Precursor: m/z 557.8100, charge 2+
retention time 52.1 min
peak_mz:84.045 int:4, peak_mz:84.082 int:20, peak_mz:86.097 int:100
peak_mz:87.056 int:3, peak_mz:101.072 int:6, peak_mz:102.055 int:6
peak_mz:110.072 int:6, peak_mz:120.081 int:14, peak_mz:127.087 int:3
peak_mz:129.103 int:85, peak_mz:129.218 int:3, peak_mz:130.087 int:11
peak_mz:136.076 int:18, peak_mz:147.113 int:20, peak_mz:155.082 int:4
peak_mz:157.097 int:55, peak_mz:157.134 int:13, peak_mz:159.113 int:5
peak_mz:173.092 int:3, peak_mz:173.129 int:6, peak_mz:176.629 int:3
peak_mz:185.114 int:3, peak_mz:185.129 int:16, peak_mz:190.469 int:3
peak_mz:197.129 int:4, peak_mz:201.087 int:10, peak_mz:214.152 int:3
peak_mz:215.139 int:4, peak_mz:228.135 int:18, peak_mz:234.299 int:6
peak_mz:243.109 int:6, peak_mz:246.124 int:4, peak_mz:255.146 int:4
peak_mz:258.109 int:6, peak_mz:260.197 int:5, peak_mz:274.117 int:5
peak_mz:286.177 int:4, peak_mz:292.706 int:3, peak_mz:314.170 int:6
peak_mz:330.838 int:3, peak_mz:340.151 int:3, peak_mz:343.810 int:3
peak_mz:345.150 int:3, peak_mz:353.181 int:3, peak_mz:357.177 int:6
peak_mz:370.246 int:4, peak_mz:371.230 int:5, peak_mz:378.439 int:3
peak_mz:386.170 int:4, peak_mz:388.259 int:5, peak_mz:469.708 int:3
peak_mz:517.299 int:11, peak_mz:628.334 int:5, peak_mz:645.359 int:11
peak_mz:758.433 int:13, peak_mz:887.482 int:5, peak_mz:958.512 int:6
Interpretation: [Carbamyl]-LAELQEQLK
Reliability: very strong, 99%
Mods: carbamylation on the N-terminus
Theoretical neutral mass: 1113.6030 Da
Error: +2.2 ppm
Intensity explained: 70%
Residues the ladder does not order: none
Peak identities: y1 (147.11) | y2 (260.20) | y3 (388.26) | y4 (517.30) | y5 (645.36) | y7 (887.48) | y8 (958.51) | b1 (157.10) | b2 (228.14) | b3 (357.18) | y1-NH3 (130.09) | y3-H2O (370.25) | y3-NH3 (371.23) | y5-NH3 (628.33) | a1 (129.10) | int(AE-CO) (173.09) | int(AE) (201.09) | int(QE) (258.11) | int(AEL) (314.17) | int(QEQ) (386.17) | immonium E-H2O (84.05) | immonium K-NH3 (84.08) | immonium L/I (86.10) | immonium Q (101.07) | immonium E (102.06)

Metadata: The sample under study is from Homo sapiens. The sample: material: lung tissue; clinical group: lung squamous cell carcinoma tumor; method: label-free LC-MS/MS, Q Exactive, basic reversed-phase fractionation; fraction: bRPLC fraction 02. enzyme=trypsin. Precursors were fragmented using HCD.